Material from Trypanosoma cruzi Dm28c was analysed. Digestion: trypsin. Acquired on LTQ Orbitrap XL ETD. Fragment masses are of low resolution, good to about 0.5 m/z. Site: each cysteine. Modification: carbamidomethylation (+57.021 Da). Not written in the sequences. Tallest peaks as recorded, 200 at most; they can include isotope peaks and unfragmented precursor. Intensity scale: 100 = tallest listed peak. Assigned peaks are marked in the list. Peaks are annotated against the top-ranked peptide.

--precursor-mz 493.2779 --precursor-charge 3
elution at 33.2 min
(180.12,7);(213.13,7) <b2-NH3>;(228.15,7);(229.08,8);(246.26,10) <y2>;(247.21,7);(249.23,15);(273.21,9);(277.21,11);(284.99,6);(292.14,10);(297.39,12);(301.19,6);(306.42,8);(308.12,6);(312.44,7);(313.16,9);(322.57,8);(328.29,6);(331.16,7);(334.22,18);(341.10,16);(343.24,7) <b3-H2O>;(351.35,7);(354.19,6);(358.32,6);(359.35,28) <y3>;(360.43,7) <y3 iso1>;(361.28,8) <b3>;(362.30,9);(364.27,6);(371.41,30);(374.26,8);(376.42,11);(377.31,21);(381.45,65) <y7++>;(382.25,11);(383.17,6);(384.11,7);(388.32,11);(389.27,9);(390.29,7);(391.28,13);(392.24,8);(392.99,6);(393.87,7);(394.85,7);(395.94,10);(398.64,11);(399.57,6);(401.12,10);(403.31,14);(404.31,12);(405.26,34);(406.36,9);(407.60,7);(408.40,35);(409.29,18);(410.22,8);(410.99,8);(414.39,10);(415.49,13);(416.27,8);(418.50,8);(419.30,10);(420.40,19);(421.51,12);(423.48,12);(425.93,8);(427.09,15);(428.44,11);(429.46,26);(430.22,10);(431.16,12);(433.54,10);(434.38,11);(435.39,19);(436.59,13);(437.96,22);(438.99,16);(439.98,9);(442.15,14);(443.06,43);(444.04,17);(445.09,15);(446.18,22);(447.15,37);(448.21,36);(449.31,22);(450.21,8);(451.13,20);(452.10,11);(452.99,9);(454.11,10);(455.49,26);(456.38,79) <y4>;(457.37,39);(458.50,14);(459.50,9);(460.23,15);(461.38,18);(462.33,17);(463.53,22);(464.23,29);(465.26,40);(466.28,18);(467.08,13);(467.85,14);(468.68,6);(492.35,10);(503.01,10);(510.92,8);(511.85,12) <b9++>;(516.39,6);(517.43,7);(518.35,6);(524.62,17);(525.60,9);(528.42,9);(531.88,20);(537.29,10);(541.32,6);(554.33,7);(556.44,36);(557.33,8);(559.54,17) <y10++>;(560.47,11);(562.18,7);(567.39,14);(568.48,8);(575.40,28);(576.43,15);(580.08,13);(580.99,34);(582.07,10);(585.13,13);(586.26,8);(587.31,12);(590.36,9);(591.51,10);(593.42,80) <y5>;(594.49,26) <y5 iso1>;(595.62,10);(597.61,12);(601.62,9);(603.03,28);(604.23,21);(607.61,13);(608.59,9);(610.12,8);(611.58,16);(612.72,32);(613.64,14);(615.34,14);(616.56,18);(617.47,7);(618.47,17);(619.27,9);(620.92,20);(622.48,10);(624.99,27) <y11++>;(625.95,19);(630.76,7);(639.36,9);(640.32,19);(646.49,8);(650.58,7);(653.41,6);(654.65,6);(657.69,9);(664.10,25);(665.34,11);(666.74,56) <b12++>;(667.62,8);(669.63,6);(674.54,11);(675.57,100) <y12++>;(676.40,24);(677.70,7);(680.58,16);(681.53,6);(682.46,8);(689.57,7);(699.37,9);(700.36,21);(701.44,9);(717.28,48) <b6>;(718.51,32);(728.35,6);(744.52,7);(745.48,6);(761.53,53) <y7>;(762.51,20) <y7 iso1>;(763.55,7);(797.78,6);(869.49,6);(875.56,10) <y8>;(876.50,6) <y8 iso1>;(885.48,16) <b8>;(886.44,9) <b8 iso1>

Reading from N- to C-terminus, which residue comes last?
Lysine (K).

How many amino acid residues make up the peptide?
Residues: 13.

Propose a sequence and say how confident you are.
KTMEINPAHPIVK (prob. 0.99)

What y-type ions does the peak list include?
y2, y3, y4, y5, y7, y8, y10, y11 and y12.

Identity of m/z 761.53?
The identity of the m/z 761.53 peak is y7: the last 7 residues (PAHPIVK), charge 1+.

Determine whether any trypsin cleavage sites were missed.
1 missed: after K1.